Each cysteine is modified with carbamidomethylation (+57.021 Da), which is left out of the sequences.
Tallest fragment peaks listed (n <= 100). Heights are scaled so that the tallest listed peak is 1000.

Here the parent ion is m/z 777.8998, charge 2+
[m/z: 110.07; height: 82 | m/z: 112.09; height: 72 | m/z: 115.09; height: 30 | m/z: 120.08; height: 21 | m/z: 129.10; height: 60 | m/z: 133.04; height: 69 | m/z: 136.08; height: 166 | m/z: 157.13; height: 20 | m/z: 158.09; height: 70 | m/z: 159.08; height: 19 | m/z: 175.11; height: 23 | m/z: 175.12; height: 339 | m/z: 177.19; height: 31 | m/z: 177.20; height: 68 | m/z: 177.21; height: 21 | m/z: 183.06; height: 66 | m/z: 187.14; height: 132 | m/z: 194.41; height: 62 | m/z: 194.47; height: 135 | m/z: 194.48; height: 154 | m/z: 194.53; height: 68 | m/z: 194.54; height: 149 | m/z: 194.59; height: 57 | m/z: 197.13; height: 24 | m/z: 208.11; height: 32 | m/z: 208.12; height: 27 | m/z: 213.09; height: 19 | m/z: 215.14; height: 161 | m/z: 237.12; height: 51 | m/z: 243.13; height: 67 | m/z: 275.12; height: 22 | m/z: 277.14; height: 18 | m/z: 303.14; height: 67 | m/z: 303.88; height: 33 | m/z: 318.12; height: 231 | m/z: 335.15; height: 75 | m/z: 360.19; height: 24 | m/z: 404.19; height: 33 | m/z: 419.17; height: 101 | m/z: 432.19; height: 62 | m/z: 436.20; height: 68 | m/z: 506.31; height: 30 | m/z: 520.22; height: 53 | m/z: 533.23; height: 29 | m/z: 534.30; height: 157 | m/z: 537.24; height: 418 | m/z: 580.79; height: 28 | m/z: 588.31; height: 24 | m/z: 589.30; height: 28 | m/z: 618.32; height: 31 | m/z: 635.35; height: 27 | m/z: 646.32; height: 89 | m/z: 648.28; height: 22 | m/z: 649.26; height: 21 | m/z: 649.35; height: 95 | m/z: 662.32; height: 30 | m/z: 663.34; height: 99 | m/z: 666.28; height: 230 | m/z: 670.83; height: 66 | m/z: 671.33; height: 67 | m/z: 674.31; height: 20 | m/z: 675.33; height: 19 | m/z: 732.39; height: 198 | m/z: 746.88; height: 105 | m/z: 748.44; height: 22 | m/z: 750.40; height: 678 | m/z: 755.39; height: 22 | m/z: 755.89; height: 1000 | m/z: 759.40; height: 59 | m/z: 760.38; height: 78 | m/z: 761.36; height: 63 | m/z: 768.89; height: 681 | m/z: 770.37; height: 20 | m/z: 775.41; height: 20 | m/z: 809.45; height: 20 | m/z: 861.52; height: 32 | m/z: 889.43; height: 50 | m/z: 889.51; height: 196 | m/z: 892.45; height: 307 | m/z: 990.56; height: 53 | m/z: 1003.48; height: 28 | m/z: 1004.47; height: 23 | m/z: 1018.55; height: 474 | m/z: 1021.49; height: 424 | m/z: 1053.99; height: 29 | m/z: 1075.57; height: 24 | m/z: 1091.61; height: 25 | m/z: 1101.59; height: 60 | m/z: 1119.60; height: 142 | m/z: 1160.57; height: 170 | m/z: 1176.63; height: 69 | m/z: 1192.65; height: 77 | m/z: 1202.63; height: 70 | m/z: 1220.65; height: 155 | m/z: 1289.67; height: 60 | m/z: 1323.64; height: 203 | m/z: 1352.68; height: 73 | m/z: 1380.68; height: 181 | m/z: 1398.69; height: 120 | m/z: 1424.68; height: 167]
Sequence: ITYRELLETTCR, 0.99
Mods: only the fixed ones; Formula: C66H111N19O22S; Calculated monoisotopic mass: 1553.7872 Da; Mass error: -1.4 ppm; Cleavages seen: 9 of 11; Protein: Acetyl-coenzyme A synthetase 2-like, mitochondrial (ACSS1, Q9NUB1); Position in protein: 141-152
Annotation:
  112.09 imm(R-NH3)
  133.04 imm(C(cam))
  136.08 imm(Y)
  158.09 y(1)-NH3
  175.12 y(1)
  187.14 a(2)
  197.13 b(2)-H2O
  215.14 b(2)
  243.13 internal-EL
  318.12 y(2)-NH3
  335.15 y(2)
  360.19 b(3)-H2O
  419.17 y(3)-NH3
  436.20 y(3)
  506.31 a(4)
  520.22 y(4)-NH3
  534.30 b(4)
  537.24 y(4)
  580.79 y(9)-NH3²⁺
  589.30 y(9)²⁺
  635.35 a(5)
  646.32 b(5)-NH3
  648.28 y(5)-H2O
  649.26 y(5)-NH3
  662.32 y(10)-NH3²⁺
  663.34 b(5)
  666.28 y(5)
  670.83 y(10)²⁺
  671.33 y(10)²⁺ 13C
  759.40 b(6)-NH3
  761.36 y(6)-H2O
  768.89 p-H2O²⁺
  861.52 a(7)
  889.51 b(7)
  892.45 y(7)
  990.56 a(8)
  1003.48 y(8)-H2O
  1004.47 y(8)-NH3
  1018.55 b(8)
  1021.49 y(8)
  1091.61 a(9)
  1101.59 b(9)-H2O
  1119.60 b(9)
  1160.57 y(9)-NH3
  1192.65 a(10)
  1202.63 b(10)-H2O
  1220.65 b(10)
  1323.64 y(10)-NH3
  1352.68 a(11)
  1380.68 b(11)
  1424.68 y(11)-NH3

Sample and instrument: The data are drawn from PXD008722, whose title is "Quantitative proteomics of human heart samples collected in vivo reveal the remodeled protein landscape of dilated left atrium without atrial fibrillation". The biological material was derived from Homo sapiens. Experimental condition: material: right atrium biopsy; clinical group: mitral valve regurgitation; fraction: 2. The proteins had been digested by trypsin. Recorded with HCD fragmentation (instrument: Q Exactive).